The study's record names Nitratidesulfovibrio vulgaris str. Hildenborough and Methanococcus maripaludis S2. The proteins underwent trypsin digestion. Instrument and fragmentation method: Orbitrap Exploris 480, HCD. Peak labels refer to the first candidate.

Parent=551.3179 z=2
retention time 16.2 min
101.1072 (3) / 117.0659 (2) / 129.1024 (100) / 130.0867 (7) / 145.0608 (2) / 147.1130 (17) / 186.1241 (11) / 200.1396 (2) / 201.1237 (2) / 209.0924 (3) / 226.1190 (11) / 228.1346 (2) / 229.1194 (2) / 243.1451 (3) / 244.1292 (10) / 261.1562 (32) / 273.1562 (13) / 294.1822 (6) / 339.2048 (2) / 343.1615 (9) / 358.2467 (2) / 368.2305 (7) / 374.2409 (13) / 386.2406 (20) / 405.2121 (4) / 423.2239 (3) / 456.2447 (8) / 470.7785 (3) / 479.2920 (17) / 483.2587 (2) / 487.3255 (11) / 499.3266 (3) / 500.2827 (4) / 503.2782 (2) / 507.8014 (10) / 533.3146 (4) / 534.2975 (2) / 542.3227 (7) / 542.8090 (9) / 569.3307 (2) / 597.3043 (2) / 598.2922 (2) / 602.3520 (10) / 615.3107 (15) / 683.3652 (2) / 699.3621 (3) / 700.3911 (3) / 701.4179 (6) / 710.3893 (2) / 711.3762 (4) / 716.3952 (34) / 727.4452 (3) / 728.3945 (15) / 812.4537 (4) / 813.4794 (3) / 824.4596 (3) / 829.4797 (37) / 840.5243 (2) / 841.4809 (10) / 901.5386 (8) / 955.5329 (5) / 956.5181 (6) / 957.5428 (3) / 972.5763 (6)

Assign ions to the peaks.
immonium K = 101.1072, a2 = 117.0659, y1-H2O = 129.1024, y1-NH3 = 130.0867, b2 = 145.0608, y1 = 147.1130, int(GK) = 186.1241, int(DL-CO) = 201.1237, int(IN) = 228.1346, int(DL) = 229.1194, y2-H2O = 243.1451, y2-NH3 = 244.1292, y2 = 261.1562, b3 = 273.1562, int(IND) = 343.1615, a4 = 358.2467, b4-H2O = 368.2305, y3 = 374.2409, b4 = 386.2406, int(INDL) = 456.2447, y8-NH3²⁺ = 470.7785, y8²⁺ = 479.2920, b5-NH3 = 483.2587, y4 = 487.3255, b5 = 500.2827, y9²⁺ = 507.8014, parent-NH3²⁺ = 542.8090, b6-H2O = 597.3043, y5 = 602.3520, b6 = 615.3107, y6-NH3 = 699.3621, b7-H2O = 710.3893, y6 = 716.3952, b7 = 728.3945, y7-NH3 = 812.4537, a8 = 813.4794, b8-NH3 = 824.4596, y7 = 829.4797, b8 = 841.4809

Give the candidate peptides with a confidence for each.
SGKINDLLNK
Posterior probability: 99%
Likely co-fragmented peptide: KASIVVELNK (2+), giving b2 = 200.1396, b5 = 499.3266, y6 = 701.4179, b8 = 840.5243, y8 = 901.5386, y9 = 972.5763